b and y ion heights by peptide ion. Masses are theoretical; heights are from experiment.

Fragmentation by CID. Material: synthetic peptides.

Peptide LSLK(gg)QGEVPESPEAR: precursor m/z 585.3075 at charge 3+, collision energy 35
201.123: 1 "b_2", 246.156: 4 "y_2"
314.207: 2 "b_3", 371.216: 1 "b_6^2"
393.193: 100 "y_7^2", 435.738: 2 "b_7^2"
442.727: 10 "y_8^2", 472.251: 8 "y_4"
485.272: 37 "b_8^2", 507.249: 2 "y_9^2"
533.798: 3 "b_9^2", 535.759: 3 "y_10^2"
556.345: 4 "b_4", 559.283: 12 "y_5"
598.320: 2 "b_10^2", 599.789: 2 "y_11^2"
641.836: 2 "b_11^2", 684.404: 4 "b_5"
688.326: 5 "y_6", 690.362: 1 "b_12^2"
720.857: 5 "y_12^2", 741.425: 1 "b_6"
754.883: 4 "b_13^2", 777.400: 6 "y_13^2"
785.379: 52 "y_7", 820.916: 2 "y_14^2"
870.468: 6 "b_7", 884.447: 2 "y_8"
969.536: 31 "b_8"

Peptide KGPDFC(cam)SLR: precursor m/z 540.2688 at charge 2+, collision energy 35
175.119: 5 "y_1", 186.124: 3 "b_2"
288.203: 2 "y_2", 353.155: 3 "b_6^2"
375.235: 6 "y_3", 396.671: 1 "b_7^2"
398.203: 22 "b_4", 399.184: 5 "y_6^2"
447.711: 34 "y_7^2", 476.221: 21 "y_8^2"
535.266: 11 "y_4", 682.334: 58 "y_5"
705.302: 1 "b_6", 792.334: 3 "b_7"
797.361: 11 "y_6", 894.414: 27 "y_7"
905.419: 8 "b_8", 951.435: 100 "y_8"

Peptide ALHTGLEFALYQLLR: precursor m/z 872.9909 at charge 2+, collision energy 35
288.203: 3 "y_2", 322.187: 9 "b_3"
401.287: 5 "y_3", 423.235: 8 "b_4"
435.229: 1 "b_8^2", 480.257: 4 "b_5"
512.303: 1 "y_8^2", 529.346: 13 "y_4"
576.824: 2 "y_9^2", 593.341: 14 "b_6"
692.409: 29 "y_5", 712.401: 1 "y_12^2"
722.383: 21 "b_7", 729.393: 2 "b_13^2"
780.930: 100 "y_13^2", 805.493: 24 "y_6"
837.472: 5 "y_14^2", 876.530: 11 "y_7"
940.489: 19 "b_9", 1023.599: 49 "y_8"
1053.573: 21 "b_10", 1152.641: 46 "y_9"
1216.636: 13 "b_11", 1265.725: 15 "y_10"
1322.747: 52 "y_11", 1344.695: 6 "b_12"
1423.794: 42 "y_12", 1457.779: 6 "b_13"
1570.863: 7 "b_14"

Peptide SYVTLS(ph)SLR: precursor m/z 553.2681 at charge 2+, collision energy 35
175.119: 8 "y_1", 251.103: 63 "b_2"
271.620: 1 "y_4^2", 288.203: 6 "y_2"
328.162: 5 "y_5^2", 350.171: 35 "b_3"
375.235: 12 "y_3", 428.220: 40 "y_7^2"
451.219: 23 "b_4", 542.233: 46 "y_4"
564.303: 8 "b_5", 655.317: 24 "y_5"
756.365: 100 "y_6", 818.333: 1 "b_7"
855.434: 78 "y_7", 931.417: 3 "b_8"

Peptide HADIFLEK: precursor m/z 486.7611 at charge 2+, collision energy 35
147.113: 11 "y_1", 209.103: 49 "b_2"
276.155: 16 "y_2", 324.130: 22 "b_3"
325.200: 3 "y_5^2", 349.187: 1 "b_6^2"
389.239: 13 "y_3", 437.214: 16 "b_4"
536.308: 11 "y_4", 584.283: 42 "b_5"
649.392: 36 "y_5", 697.367: 56 "b_6"
764.419: 100 "y_6", 826.409: 63 "b_7"
835.456: 88 "y_7"

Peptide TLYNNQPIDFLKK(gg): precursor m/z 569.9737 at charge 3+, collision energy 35
215.139: 16 "b_2", 261.156: 6 "y_1"
325.205: 4 "y_4^2", 378.202: 3 "b_3"
382.719: 7 "y_5^2", 389.251: 8 "y_2"
439.261: 1 "y_6^2", 487.787: 48 "y_7^2"
492.245: 4 "b_4", 502.335: 13 "y_3"
551.816: 13 "y_8^2", 606.288: 4 "b_5"
608.838: 6 "y_9^2", 649.403: 18 "y_4"
665.859: 15 "y_10^2", 724.383: 3 "b_12^2"
734.347: 33 "b_6", 747.391: 100 "y_11^2"
764.430: 64 "y_5", 803.933: 3 "y_12^2"
831.400: 5 "b_7", 877.514: 4 "y_6"
944.484: 2 "b_8", 974.567: 9 "y_7"
1059.510: 3 "b_9"